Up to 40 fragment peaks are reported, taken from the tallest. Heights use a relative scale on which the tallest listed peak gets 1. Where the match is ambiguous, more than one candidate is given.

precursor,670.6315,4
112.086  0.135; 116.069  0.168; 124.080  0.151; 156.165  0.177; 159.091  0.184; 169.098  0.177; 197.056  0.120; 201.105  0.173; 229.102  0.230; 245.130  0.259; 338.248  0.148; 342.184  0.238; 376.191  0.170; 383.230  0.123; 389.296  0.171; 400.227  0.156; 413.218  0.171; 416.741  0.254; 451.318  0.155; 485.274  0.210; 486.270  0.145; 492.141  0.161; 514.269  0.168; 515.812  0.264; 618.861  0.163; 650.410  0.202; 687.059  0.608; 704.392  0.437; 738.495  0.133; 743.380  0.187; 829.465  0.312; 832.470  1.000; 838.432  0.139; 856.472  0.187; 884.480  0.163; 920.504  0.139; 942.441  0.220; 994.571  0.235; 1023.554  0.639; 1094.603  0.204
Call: [+304.2071]-ALDLDVVLTPMLAPALDLNAPGR
Confidence: weak
Next best: none
Precursor neutral mass: 2678.497 Da
Interpreted peaks:
112.086 → imm. R-NH3
342.184 → PML internal
400.227 → y4
413.218 → PMLA internal
514.269 → y5
832.470 → b5
838.432 → y8-NH3
1023.554 → y10
1094.603 → y11

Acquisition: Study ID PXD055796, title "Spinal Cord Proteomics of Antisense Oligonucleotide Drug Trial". The sample was prepared from Homo sapiens. Sample conditions: run type: fraction series; material: spinal cord tissue; extract: high-pH reversed-phase peptide fraction; fraction: 23. The digestion used trypsin. Instrument: Orbitrap Astral (fragmentation by HCD).